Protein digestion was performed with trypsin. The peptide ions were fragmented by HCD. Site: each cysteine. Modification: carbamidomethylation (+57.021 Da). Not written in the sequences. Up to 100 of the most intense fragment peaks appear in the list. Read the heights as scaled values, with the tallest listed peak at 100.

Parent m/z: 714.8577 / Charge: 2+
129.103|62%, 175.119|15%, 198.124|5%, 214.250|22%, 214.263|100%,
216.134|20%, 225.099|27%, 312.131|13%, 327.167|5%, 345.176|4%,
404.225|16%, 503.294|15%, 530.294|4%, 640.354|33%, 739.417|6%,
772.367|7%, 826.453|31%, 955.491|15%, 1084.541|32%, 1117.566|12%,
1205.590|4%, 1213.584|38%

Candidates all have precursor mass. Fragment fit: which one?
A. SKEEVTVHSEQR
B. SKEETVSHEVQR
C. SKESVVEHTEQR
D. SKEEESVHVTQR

Answer: D
b and y ions matched in the spectrum: 6 for A, 6 for B, 5 for C and 11 for D.

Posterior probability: 99%
Marked peaks: 1213.584 [y10] | 640.354 [y5] | 1084.541 [y9] | 826.453 [y7] | 216.134 [b2] | 404.225 [y3] | 955.491 [y8] | 175.119 [y1] | 503.294 [y4] | 739.417 [y6] | 198.124 [b2-H2O] | 327.167 [b3-H2O] | 345.176 [b3]